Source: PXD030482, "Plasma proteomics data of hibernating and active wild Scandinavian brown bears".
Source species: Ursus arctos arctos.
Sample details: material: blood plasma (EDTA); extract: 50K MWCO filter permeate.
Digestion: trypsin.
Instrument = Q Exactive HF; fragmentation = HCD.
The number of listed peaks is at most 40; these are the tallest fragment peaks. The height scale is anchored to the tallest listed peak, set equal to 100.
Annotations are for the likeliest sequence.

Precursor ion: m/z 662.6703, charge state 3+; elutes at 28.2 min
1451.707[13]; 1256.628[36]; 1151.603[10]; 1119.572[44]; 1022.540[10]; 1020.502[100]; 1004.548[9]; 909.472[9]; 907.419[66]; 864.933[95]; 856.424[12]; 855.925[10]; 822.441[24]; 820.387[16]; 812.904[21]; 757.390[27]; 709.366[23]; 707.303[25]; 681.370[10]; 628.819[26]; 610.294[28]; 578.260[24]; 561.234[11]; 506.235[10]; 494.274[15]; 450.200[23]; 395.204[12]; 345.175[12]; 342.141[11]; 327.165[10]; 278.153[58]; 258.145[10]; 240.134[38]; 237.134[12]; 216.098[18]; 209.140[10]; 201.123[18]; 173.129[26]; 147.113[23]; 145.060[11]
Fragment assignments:
y1 +K: 147.113
y2 +M: 278.153
y4 +GD: 450.200
y5 +Q: 578.260
y6 +E: 707.303
y7 +I: 820.387
y8 +S: 907.419
y9 +L: 1020.502
y10 +V: 1119.572
y11 +H: 1256.628
y11^2+: 628.819
y14^2+ +SGI: 757.390
y16^2+ +SQ: 864.933
b2 +GS: 145.060
b3 +I: 258.145
b4 +S: 345.175
y5-17: 561.234
y15-17^2+: 812.904
y16-18^2+: 855.925
y16-17^2+: 856.424
b3-18: 240.134
b4-18: 327.165
internal-SI-28: 173.129
internal-SI: 201.123
internal-HV-28: 209.140
internal-SQ: 216.098
internal-HV: 237.134
internal-SGIH: 395.204
Best candidate: GSISQSGIHVLSIEQGDMK (confidence 99%)
PTMs: none; Precursor error: +0.1 ppm; Share of listed intensity explained: 82%; Cleavages seen: 14 of 18; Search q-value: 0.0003; Neutral mass: 1984.989 Da; Order not shown by the fragments: G1-S2, S6-I8, G16-D17